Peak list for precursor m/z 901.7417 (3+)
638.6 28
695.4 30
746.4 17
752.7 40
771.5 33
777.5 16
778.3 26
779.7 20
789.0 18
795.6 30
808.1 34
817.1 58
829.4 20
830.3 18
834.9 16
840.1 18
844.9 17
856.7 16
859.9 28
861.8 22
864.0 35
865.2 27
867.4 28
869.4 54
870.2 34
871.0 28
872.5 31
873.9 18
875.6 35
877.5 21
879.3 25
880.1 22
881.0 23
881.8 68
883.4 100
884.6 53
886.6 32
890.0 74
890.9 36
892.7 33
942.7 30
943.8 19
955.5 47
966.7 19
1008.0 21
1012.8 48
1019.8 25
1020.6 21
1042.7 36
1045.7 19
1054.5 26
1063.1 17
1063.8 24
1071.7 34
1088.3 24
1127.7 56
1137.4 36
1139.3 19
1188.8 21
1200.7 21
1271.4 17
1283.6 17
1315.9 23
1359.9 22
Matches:
1. LSQAEHVEHDELDEEFDTFPTSK (confidence 0.99)
Calculated mass: 2702.1984 Da; Share of listed intensity explained: 27%; Measured neutral mass: 2702.203 Da
Ion assignments:
881.8 → b15 2+
817.1 → b14 2+
1012.8 → b17 2+
752.7 → b13 2+
1071.7 → y9
942.7 → y8
795.6 → y7
638.6 → b11 2+ or a6
1019.8 → y17 2+
1088.3 → y18 2+
1315.9 → y11
1200.7 → y10
877.5 → b8-NH3
779.7 → y13 2+
943.8 → y8 iso1
1063.1 → b18 2+
777.5 → y7-H2O

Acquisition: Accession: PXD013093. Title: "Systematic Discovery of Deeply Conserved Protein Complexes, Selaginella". Origin (species): Selaginella moellendorffii. Conditions of this sample: run type: fraction series; material: green tissue; extract: native protein extract, size exclusion chromatography; fraction: SEC fraction 04. Proteins were proteolysed with trypsin. Spectra from Orbitrap Fusion Lumos. Low-resolution MS/MS; allow 0.5 m/z on fragment masses.